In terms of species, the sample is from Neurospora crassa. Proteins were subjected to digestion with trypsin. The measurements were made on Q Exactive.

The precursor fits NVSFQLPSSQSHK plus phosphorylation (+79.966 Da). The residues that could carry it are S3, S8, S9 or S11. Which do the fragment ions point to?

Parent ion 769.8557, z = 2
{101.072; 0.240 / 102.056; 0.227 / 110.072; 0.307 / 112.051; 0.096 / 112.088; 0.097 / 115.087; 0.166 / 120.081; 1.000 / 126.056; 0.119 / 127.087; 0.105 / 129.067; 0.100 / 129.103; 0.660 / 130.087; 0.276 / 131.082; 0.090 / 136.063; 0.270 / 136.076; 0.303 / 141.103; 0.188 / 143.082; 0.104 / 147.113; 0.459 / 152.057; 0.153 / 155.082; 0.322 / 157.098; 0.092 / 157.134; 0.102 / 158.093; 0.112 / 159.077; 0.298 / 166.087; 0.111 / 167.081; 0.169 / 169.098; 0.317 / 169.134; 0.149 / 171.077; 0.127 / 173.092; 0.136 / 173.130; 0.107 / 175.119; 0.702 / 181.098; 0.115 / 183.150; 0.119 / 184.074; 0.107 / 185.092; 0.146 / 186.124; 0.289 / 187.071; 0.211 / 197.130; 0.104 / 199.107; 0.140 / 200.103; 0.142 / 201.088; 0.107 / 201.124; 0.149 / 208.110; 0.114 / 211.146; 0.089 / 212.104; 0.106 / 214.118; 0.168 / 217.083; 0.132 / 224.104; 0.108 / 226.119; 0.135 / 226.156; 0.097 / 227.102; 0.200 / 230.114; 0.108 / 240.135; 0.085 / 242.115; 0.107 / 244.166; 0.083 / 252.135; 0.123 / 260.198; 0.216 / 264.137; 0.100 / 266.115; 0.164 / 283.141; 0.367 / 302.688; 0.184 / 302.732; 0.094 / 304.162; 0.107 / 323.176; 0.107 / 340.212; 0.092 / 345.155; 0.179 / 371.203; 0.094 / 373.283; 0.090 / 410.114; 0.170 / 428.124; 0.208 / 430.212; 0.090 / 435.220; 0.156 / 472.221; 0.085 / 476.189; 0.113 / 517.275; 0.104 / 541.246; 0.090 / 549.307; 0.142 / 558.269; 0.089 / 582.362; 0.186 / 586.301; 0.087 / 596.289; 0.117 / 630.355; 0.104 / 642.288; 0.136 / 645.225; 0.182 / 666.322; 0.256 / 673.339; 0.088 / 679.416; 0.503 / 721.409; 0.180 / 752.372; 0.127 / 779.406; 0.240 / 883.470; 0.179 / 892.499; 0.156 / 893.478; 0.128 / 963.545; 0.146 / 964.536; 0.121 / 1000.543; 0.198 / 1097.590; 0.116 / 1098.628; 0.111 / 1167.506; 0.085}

The ion evidence from y6 at 673.339 and y8 at 883.470 matches a modified S3 and not a modification on S8. Putting the modification on S3 matches y5 at 586.301, y6 at 673.339 and y8 at 883.470; putting it on S9 does not. Modification at S3 explains y3 at 371.203, y6 at 673.339 and y8 at 883.470; modification at S11 does not. The site of modification is S3; the peptide is NVS(ph)FQLPSSQSHK.

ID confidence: near certain
Fragment matches: immonium Q at 101.072, immonium H at 110.072, immonium F at 120.081, y1-H2O at 129.103, y1-NH3 at 130.087, y1 at 147.113, a2 at 186.124, b2 at 214.118, b3-H3PO4 at 283.141, y3 at 371.203, b4-H3PO4 at 430.212, b5-H3PO4 at 558.269, y5 at 586.301, y6 at 673.339, y7-H2O at 752.372, y8 at 883.470